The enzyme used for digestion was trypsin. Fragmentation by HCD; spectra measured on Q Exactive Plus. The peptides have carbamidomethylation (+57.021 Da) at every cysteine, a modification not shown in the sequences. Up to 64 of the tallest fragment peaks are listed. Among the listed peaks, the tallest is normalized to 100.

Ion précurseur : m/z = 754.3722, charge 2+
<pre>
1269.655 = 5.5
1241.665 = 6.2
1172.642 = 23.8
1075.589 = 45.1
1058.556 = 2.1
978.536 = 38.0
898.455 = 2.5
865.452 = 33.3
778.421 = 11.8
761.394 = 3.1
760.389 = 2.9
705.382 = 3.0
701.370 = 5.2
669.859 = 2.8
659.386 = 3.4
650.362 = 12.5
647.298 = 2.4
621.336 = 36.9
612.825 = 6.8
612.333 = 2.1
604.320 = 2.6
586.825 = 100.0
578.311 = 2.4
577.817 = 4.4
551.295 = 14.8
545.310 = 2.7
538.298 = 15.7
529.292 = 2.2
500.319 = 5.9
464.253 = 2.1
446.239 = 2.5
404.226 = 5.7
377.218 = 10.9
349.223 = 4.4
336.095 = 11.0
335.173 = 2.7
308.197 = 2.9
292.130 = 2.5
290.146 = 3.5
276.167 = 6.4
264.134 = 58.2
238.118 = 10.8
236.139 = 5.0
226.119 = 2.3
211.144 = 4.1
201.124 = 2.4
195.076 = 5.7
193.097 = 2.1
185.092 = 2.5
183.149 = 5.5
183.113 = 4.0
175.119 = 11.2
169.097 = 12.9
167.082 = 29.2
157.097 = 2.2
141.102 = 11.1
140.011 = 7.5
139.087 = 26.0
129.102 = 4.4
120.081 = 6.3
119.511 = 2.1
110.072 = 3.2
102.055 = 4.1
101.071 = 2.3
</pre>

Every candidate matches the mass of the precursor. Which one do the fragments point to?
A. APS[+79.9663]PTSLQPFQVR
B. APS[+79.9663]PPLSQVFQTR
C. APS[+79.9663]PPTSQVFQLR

B, i.e. APS[+79.9663]PPLSQVFQTR.

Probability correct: 99%
Explained peaks: imm Q (101.071); imm F (120.081); a2 (141.102); b2 (169.097); y1 (175.119); int. LS-H2O (183.113); int. PL-CO (183.149); int. LS (201.124); int. PL (211.144); b3-H3PO4 (238.118); y2 (276.167); int. PPL (308.197); b4-H3PO4 (335.173); b3 (336.095); y3 (404.226); y9-H2O^2+ (529.292); y9^2+ (538.298); b6-H3PO4 (545.310); y4 (551.295); y10-H2O^2+ (577.817); y10-NH3^2+ (578.311); y10^2+ (586.825); y11-H3PO4^2+ (621.336); y5 (650.362); y12-H3PO4^2+ (669.859); parent-H3PO4^2+ (705.382); y6-NH3 (761.394); y6 (778.421); y7 (865.452); y8 (978.536); y9-NH3 (1058.556); y9 (1075.589); y10 (1172.642); y11-H3PO4 (1241.665)